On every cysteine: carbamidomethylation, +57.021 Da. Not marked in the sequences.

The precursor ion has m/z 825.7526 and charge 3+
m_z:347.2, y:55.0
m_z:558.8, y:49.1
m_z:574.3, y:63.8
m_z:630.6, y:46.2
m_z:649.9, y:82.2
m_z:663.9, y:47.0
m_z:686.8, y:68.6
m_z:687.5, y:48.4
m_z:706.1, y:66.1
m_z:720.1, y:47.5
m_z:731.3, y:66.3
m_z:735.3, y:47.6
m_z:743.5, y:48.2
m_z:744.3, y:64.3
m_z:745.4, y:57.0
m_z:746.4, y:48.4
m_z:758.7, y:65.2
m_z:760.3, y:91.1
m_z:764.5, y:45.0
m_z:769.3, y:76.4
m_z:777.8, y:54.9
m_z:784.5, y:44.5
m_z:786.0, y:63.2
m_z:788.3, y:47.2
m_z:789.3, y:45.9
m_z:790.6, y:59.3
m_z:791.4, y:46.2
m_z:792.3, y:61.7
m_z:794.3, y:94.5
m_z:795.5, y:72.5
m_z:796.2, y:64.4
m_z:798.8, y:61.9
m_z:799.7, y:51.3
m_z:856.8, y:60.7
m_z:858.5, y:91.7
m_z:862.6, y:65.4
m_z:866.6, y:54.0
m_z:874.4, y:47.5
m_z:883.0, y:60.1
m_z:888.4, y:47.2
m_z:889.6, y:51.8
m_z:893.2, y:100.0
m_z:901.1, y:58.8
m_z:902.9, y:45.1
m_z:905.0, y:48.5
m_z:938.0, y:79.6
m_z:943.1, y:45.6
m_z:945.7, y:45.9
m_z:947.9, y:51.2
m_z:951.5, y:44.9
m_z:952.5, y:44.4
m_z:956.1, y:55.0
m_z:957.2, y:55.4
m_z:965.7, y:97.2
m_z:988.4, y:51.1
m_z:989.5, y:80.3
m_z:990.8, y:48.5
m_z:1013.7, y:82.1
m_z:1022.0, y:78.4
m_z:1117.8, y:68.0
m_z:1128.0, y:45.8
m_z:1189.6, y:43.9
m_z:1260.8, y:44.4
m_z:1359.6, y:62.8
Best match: (+27.99)-GFSILQAIMEAAVQNNWQVTAR (about even) or GFS(+27.99)ILQAIMEAAVQNNWQVTAR (less likely)
The doubt is over which residue is modified.
Protein match: Glutamate receptor 3 (Gria3, Q9Z2W9)
Fragment ions, assuming the first: y3 (347.2) | y5 (574.3) | b14²⁺ or y13²⁺ (744.3) | y6 (760.3) | b8 or b16²⁺ (858.5) | y7 (874.4) | b17²⁺ (951.5) | y17²⁺ (965.7) | y8 (988.4) | b9 (989.5) | y18²⁺ (1022.0) | b11 (1189.6) | b13 (1359.6)

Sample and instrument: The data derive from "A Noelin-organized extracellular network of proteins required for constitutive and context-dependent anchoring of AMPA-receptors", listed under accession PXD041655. Species in the dataset: Mus musculus and Rattus norvegicus. Experimental condition: method: Orbitrap Elite, nanoLC-MS/MS, CID top-10, positive; genotype: wild type; treatment: affinity purification with anti-GluA1-4 antibody mix. The protease used was trypsin. Precursor fragmentation: CID. Fragment tolerance: 0.5 m/z.